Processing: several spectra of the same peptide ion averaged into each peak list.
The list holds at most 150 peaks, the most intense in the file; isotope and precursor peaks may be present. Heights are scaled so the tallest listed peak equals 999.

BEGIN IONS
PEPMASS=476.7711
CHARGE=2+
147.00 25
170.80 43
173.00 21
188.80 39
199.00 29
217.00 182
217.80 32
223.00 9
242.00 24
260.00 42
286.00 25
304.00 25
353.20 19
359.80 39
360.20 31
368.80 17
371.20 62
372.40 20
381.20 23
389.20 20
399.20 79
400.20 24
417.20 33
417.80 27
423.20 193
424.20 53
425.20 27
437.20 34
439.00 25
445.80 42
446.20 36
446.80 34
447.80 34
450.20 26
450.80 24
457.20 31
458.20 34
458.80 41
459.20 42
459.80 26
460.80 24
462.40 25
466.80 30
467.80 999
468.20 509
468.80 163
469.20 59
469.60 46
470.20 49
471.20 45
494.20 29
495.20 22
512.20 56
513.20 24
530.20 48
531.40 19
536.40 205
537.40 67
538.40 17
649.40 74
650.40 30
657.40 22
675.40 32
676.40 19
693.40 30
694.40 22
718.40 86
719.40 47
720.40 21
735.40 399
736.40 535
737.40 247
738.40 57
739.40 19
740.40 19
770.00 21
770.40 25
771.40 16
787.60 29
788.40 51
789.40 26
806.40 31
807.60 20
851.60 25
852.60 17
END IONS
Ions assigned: 147.00 y1, 423.20 y3, 536.40 y4, 649.40 y5, 736.40 y6, 217.00 b2, 304.00 b3, 530.20 b5, 806.40 b7, 718.40 y6-18, 199.00 b2-18, 286.00 b3-18, 399.20 b4-18, 512.20 b5-18, 788.40 b7-18, 467.80 p-18^2, 400.20 b4-18 M+1, 424.20 y3 M+1, 513.20 b5-18 M+1, 537.40 y4 M+1, 650.40 y5 M+1, 737.40 y6 M+1, 789.40 b7-18 M+1, 807.60 b7 M+1
Likeliest peptide: TDSLLYLK [very high]
PTMs: none
Elemental formula: C44H73N9O14
Monoisotopic mass: 951.5277 Da
Explained intensity: 53%
Bonds covered: 5 of 7
Residues the ladder does not order: T1-D2, Y6-L7

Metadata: The sample originates from Danio rerio. These are CID spectra. MS2 resolution: low (0.5 m/z tolerance).